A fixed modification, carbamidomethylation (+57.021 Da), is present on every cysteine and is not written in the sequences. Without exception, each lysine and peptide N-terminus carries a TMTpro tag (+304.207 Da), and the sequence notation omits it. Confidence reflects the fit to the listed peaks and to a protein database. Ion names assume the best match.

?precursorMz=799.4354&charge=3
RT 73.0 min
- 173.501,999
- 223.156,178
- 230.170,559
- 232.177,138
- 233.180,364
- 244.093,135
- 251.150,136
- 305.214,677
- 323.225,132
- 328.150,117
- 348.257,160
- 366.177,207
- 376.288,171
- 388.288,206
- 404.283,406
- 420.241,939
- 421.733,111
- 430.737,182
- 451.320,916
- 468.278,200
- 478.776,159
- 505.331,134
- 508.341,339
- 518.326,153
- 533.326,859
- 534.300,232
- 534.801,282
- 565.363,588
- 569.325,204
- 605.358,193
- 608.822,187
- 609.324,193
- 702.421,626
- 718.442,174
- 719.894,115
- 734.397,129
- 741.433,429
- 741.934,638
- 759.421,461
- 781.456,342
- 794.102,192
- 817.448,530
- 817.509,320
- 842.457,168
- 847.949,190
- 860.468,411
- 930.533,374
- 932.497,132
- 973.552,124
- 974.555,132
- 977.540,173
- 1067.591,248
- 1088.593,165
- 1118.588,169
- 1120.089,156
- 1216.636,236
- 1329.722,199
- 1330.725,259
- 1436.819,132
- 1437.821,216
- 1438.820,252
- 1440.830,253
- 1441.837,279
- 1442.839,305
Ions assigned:
whole tag: 305.21
int. PET: 328.15
int. HLD: 366.18
b_1+: 420.24
y_1+: 451.32
a_2+: 505.33
b_2+: 533.33
y_6++: 534.30
y_6++ 13C: 534.80
y_2+: 565.36
y_3+: 702.42
b_4+: 759.42
y_4+: 817.45
b_5-H2O+: 842.46
b_12++: 847.95
b_5+: 860.47
y_5+: 930.53
y_13++: 932.50
b_6+: 973.55
b_6+ 13C: 974.56
y_6+: 1067.59
b_8+: 1216.64
b_9+: 1329.72
b_9+ 13C: 1330.73
Call: DLPETLNELHLDHNK (prob. 90%)
Formula: C93[13C]14H172N24[15N]4O33 | Intensity explained: 48% | Cleavages seen: 12 of 14 | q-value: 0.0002 | Protein's organism: Rattus norvegicus | Observed mass: 2395.284 Da

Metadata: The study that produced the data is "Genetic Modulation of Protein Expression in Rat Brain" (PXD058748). The sample derives from Rattus norvegicus. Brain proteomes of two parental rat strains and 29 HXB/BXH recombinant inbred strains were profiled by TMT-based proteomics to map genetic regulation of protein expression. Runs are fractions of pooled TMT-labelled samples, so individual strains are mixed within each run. Sample conditions: material: whole brain. Proteolytic enzyme: trypsin. The peptide ions were fragmented by HCD; the mass spectrometer was Orbitrap Fusion.